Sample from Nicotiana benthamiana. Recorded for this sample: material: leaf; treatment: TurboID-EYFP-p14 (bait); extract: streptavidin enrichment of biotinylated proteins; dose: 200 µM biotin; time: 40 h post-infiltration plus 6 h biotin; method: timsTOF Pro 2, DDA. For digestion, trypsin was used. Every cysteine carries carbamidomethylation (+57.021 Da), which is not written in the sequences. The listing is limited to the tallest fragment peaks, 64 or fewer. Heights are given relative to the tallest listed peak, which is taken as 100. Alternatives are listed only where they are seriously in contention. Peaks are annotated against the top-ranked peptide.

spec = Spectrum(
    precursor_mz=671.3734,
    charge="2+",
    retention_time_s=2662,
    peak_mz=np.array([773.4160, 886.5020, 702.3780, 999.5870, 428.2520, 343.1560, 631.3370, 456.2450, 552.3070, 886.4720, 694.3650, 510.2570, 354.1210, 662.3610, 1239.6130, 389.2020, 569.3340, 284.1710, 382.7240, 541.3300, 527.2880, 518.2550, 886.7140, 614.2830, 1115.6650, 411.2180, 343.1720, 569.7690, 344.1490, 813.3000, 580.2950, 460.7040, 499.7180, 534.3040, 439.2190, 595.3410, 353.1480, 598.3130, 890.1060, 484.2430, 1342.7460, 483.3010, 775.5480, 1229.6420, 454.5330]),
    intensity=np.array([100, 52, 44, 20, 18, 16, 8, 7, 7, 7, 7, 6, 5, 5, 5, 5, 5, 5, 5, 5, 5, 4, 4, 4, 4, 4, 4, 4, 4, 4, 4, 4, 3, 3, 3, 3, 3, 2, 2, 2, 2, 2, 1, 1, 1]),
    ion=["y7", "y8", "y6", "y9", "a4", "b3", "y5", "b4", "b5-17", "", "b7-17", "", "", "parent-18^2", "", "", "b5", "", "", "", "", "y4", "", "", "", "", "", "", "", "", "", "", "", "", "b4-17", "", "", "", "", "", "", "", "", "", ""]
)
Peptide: LDNLIAAIEDVR (secure)
Modifications: none | Formula: C58H100N16O20 | Calculated mass: 1340.7300 Da | Precursor error: +1.7 ppm | Cleavages seen: 6 of 11 | Precursor neutral mass: 1340.732 Da | Residues the ladder does not order: L1-N3, E9-R12